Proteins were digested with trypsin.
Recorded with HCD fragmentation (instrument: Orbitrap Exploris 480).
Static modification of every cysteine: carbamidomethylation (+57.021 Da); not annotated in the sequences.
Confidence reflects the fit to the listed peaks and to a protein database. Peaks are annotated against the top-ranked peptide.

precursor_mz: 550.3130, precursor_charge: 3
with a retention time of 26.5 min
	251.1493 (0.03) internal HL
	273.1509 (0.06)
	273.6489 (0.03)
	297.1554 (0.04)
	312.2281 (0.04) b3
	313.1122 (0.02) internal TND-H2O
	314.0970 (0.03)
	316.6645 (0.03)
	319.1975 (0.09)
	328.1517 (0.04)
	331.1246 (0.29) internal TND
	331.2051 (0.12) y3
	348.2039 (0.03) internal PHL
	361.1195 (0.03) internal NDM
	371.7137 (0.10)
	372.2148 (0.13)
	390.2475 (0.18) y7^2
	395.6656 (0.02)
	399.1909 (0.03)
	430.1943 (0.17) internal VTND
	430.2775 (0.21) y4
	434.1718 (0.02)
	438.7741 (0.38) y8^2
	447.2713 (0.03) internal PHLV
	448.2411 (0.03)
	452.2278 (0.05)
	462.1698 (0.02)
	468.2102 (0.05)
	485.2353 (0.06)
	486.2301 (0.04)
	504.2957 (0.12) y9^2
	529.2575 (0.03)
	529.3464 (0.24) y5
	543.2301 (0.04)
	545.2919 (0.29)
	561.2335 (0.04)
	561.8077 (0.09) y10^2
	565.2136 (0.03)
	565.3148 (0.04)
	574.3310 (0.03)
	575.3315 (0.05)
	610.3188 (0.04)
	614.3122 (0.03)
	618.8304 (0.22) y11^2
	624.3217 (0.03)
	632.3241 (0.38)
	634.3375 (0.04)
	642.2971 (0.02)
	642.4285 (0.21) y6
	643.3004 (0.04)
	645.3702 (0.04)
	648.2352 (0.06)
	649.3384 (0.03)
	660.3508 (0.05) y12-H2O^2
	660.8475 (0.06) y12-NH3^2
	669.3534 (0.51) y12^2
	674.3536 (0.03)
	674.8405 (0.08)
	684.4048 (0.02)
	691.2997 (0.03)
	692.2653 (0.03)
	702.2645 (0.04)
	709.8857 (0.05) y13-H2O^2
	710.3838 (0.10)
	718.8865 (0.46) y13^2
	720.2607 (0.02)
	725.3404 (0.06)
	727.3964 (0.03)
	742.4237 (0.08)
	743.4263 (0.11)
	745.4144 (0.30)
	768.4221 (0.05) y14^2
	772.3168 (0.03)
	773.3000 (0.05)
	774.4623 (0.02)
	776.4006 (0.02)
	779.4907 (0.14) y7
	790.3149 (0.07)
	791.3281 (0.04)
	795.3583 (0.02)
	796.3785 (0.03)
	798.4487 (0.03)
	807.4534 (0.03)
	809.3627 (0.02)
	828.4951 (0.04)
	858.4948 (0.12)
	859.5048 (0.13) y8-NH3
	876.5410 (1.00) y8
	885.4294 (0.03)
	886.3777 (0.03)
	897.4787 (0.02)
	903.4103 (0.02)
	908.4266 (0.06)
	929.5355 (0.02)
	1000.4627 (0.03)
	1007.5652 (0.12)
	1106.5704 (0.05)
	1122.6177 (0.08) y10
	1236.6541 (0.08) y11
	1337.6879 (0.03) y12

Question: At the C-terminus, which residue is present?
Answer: That is arginine (R).

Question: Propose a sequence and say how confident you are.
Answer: LVVTNDMPHLVVVGR, probability 99%
Probable co-eluting peptide: MTWDNAALLSPETAK (3+, m/z 549.94): y3 319.1975; y4 448.2411; y5 545.2919; y6 632.3241; b7 790.3149; y8 858.4948; y9 929.5355